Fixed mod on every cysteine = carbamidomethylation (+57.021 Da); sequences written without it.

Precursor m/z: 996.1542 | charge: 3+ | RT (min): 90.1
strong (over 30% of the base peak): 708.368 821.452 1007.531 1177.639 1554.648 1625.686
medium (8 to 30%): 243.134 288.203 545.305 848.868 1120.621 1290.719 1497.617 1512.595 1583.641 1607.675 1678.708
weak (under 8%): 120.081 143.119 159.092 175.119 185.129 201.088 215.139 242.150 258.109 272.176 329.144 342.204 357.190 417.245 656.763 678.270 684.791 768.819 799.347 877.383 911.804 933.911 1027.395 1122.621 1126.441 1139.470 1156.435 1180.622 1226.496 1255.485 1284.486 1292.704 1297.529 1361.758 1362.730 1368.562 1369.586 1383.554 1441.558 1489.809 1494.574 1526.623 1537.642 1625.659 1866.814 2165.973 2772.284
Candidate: IEVENCGHAESAAEGAALGIWLYQELR (uncertain, 50%); alternatively IEVENCGHAESAAEGAALGIWIYQELR (uncertain, 50%)
Mass alone cannot separate the I and L versions.
Assigned peaks, taking the likeliest candidate:
159.09	imm(W)
175.12	y1
185.13	AL internal
201.09	AE internal
215.14	a2
242.15	ALG internal
243.13	b2
258.11	QE internal
288.20	y2
329.14	AAEG internal
342.20	b3
357.19	GIW internal
417.25	y3
545.31	y4
684.79	b13^2+
708.37	y5
768.82	b15-18^2+
821.45	y6
848.87	b17^2+
933.91	b19^2+
1007.53	y7
1120.62	y8
1139.47	b10
1177.64	y9
1226.50	b11
1290.72	y10
1297.53	b12
1361.76	y11
1368.56	b13
1489.81	y13
1497.62	b14
1537.64	b15-17
1554.65	b15
1607.68	b16-18
1625.69	b16
1678.71	b17-18
1866.81	b19
2165.97	b21

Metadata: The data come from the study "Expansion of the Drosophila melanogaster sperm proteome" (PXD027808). The sample under study is from Drosophila melanogaster. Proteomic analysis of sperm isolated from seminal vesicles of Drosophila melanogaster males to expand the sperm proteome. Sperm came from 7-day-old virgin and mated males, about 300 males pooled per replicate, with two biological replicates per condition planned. Conditions of this sample: strain: w1118; material: sperm from seminal vesicles; time: 7 days old; medium: cornmeal medium. Peptides were generated by digestion with trypsin. Instrument used: Q Exactive.